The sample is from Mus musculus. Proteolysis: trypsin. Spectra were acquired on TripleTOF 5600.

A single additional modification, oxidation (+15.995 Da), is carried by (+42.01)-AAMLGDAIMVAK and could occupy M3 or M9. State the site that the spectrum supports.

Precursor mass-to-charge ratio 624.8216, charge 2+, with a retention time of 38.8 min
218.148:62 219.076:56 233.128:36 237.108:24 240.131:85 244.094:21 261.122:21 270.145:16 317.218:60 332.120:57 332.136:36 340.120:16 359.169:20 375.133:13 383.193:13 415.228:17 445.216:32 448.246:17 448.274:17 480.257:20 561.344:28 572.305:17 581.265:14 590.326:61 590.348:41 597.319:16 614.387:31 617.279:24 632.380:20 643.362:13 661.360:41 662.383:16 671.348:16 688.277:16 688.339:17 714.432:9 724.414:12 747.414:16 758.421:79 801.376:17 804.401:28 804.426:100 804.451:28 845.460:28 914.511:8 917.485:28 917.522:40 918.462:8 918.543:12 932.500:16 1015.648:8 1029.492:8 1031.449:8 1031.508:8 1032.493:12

b4 at 445.216, y8 at 804.426 and y9 at 917.522: consistent with M3, not with M9. The modification sits at M3, so the peptide is (+42.01)-AAM(+15.99)LGDAIMVAK.

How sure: confident
What each peak is:
mz,ion
804.426,y8
218.148,y2
317.218,y3
917.522,y9
445.216,b4
561.344,y5
244.094,int. GDA
632.380,y6
801.376,b8
747.414,y7
1031.508,b10